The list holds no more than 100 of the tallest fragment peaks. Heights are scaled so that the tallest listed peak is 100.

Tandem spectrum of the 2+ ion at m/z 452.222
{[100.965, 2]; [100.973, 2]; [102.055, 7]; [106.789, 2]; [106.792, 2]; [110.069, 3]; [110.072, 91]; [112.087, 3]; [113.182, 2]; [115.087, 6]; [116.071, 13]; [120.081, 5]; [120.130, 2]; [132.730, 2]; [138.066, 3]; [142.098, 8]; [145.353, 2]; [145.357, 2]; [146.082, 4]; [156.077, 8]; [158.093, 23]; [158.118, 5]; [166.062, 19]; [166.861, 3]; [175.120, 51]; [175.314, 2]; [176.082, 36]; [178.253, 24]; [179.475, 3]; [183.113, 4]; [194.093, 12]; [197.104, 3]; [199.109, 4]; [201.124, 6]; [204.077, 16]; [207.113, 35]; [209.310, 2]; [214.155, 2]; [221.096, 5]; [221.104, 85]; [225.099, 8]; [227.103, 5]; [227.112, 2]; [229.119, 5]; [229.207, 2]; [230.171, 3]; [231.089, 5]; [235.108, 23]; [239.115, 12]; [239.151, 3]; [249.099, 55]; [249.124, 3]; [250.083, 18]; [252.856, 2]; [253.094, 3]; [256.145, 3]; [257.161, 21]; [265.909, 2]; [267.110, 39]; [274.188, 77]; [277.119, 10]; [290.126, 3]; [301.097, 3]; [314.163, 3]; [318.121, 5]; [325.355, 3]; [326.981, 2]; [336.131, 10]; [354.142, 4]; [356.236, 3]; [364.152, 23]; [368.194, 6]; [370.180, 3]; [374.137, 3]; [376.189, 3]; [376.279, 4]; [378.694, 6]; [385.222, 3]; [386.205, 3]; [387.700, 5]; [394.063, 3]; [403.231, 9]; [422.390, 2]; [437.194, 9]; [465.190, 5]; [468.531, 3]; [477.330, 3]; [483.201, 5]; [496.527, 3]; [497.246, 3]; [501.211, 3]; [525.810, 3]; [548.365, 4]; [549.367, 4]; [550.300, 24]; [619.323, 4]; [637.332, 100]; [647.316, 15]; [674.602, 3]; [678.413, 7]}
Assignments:
175.120 y1+ +R
274.188 y2+ +V
403.231 y3+ +E
550.300 y4+ +F
637.332 y5+ +S
387.700 y6++ +H
267.110 b2+ +EH
354.142 b3+ +S
501.211 b4+ +F
158.093 y1-NH3+
257.161 y2-NH3+
385.222 y3-H2O+
386.205 y3-NH3+
619.323 y5-H2O+
378.694 y6-H2O++
249.099 b2-H2O+
336.131 b3-H2O+
483.201 b4-H2O+
102.055 a1+
239.115 a2+
197.104 internal-HS-CO
201.124 internal-EV-CO
207.113 internal-SF-CO
225.099 internal-HS
229.119 internal-EV
235.108 internal-SF
249.124 internal-FE-CO
277.119 internal-FE
364.152 internal-SFE
376.189 internal-FEV
110.072 H immonium
112.087 R-NH3 immonium
120.081 F immonium
Leading candidate: EHSFEVR, 99%
Modifications: none
Formula: C39H58N12O13
Monoisotopic mass: 902.4246 Da
Backbone bonds with an ion: 6 of 6
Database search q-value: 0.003
Precursor neutral mass: 902.429 Da

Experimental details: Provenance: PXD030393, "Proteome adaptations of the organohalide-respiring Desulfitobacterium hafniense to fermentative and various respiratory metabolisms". This sample is of Desulfitobacterium hafniense DCB-2 origin. Experimental condition: strain: DCB-2; material: cells; extract: OFF-Gel peptide fraction; fraction: 04. Digestion was done with trypsin. Acquisition details: instrument Orbitrap Fusion Lumos, fragmentation HCD.